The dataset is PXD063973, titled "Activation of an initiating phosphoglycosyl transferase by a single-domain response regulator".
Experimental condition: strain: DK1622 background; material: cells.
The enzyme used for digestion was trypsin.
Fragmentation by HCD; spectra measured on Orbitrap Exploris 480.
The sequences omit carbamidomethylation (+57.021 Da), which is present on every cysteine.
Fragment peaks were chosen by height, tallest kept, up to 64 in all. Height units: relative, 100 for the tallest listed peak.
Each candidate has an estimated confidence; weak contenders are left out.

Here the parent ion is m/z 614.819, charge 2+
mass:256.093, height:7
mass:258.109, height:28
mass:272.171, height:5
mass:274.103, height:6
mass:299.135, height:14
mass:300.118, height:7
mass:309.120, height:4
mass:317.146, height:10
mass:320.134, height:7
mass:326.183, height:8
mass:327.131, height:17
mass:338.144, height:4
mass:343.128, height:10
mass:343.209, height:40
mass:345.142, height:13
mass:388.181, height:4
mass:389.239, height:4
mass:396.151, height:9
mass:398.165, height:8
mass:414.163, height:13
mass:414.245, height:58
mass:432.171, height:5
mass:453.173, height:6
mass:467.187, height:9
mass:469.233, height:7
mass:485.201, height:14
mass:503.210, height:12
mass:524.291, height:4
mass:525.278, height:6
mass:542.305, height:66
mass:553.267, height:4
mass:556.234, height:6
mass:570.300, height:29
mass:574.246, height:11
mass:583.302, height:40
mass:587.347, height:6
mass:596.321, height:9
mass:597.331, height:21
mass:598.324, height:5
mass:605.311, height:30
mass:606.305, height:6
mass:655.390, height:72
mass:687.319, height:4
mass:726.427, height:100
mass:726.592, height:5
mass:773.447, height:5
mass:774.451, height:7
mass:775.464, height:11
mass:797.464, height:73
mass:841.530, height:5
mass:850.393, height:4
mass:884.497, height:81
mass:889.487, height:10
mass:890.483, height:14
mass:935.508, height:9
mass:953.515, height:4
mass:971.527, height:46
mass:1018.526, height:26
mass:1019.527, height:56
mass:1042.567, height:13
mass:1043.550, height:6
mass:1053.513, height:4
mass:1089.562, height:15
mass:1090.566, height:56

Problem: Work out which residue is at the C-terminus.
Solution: Arginine (R)

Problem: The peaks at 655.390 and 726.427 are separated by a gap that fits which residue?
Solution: Gap: 71.037 | Match: alanine (A) | Residue mass: 71.037

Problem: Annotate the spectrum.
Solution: 726.427 y7; 884.497 y9; 797.464 y8; 655.390 y6; 542.305 y5; 414.245 y4; 971.527 y10; 343.209 y3; 570.300 y12-H2O++; 258.109 b3; 327.131 b4-H2O; 485.201 b6-H2O; 414.163 b5-H2O; 345.142 b4; 1042.567 y11; 503.210 b6; 574.246 b7; 317.146 a4; 326.183 y3-NH3; 256.093 int. DAS-H2O; 556.234 b7-H2O; 525.278 y5-NH3; 606.305 precursor-NH3++; 274.103 int. DAS; 432.171 b5; 953.515 y10-H2O

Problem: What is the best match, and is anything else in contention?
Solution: ADASSAALQAPAR
ID confidence: 99%

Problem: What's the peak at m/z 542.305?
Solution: mz=542.305; ion=y5; description=the last 5 residues (QAPAR), charge 1+

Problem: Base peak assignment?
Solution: The signal at m/z 726.427 corresponds to y7, namely the last 7 residues (ALQAPAR), charge 1+.

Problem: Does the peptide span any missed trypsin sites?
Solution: None were missed.

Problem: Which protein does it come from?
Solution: Cobalt-zinc-cadmium resistance protein (MXAN_7438, Q1CVN0), residues 56 to 68.